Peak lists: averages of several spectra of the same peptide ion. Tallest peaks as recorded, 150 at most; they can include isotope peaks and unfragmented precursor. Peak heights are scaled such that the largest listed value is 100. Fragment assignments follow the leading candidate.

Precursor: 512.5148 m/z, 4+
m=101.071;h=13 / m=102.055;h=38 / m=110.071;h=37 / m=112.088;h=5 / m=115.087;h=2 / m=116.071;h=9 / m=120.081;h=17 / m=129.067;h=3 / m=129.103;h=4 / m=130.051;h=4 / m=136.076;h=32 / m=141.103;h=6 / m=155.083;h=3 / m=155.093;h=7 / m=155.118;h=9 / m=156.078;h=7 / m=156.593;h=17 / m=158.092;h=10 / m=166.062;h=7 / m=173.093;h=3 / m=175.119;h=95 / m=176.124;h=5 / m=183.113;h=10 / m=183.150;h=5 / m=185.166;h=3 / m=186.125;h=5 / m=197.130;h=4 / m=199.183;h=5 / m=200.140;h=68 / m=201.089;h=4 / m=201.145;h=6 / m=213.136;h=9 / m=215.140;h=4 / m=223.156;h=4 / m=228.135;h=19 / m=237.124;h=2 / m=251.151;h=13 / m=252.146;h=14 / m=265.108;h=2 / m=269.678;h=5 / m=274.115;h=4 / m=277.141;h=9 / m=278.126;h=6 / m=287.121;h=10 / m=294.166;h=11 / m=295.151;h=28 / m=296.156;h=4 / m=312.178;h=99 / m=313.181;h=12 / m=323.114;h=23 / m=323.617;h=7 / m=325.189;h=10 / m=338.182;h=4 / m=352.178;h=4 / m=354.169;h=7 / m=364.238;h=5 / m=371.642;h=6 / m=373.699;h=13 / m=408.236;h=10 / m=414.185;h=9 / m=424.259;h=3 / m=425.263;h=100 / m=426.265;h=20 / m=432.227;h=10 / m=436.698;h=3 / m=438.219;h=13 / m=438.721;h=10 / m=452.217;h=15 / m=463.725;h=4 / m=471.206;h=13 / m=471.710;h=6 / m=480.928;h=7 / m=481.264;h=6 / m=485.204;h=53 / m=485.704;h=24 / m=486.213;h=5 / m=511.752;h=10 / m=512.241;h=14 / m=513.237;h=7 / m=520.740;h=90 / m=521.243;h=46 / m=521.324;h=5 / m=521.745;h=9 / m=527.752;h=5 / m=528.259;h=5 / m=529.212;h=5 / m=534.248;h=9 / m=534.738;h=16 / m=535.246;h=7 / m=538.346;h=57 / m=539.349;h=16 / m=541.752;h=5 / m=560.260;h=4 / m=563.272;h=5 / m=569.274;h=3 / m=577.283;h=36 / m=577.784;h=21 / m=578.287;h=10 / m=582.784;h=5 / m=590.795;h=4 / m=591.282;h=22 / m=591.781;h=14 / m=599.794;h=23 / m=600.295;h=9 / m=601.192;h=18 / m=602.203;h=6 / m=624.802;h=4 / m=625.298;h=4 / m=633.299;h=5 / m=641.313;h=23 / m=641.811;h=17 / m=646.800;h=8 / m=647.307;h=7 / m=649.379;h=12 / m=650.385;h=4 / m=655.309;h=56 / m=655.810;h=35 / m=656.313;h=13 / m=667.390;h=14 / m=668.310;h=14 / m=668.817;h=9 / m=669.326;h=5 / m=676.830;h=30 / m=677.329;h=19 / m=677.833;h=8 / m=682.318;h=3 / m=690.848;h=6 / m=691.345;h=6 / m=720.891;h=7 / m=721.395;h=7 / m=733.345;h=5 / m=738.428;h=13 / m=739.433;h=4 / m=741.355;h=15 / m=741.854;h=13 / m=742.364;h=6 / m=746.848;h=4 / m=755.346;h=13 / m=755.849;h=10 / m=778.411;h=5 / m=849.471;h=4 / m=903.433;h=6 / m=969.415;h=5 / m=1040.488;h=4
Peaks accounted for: [(175.119, "y1 +R"), (312.178, "y2 +H"), (156.593, "y2²⁺"), (425.263, "y3 +L"), (213.136, "y3²⁺"), (538.346, "y4 +L"), (269.678, "y4²⁺"), (667.390, "y5 +E"), (738.428, "y6 +A"), (778.411, "y13²⁺"), (228.135, "b2 +NI"), (969.415, "b8"), (158.092, "y1-NH3"), (294.166, "y2-H2O"), (295.151, "y2-NH3"), (408.236, "y3-NH3"), (521.324, "y4-NH3"), (649.379, "y5-H2O"), (721.395, "y6-NH3"), (200.140, "a2"), (173.093, "int AE-CO"), (201.089, "int AE"), (223.156, "int LH-CO"), (251.151, "int LH"), (325.189, "int PLN"), (364.238, "int LLH"), (424.259, "int PLNV"), (101.071, "Q immonium"), (102.055, "E immonium"), (110.071, "H immonium"), (112.088, "R-NH3 immonium"), (136.076, "Y immonium"), (176.124, "y1+i"), (201.145, "a2+i"), (296.156, "y2-NH3+i"), (313.181, "y2+i"), (426.265, "y3+i"), (539.349, "y4+i"), (650.385, "y5-H2O+i"), (739.433, "y6+i")]
Peptide candidates:
  NIYTDPLNVLQAELLHR + a potassium ion in place of a proton (+37.956 Da) (site open) (99%)
Taxon: Escherichia coli

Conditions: The sample originates from Escherichia coli. Precursor fragmentation: HCD.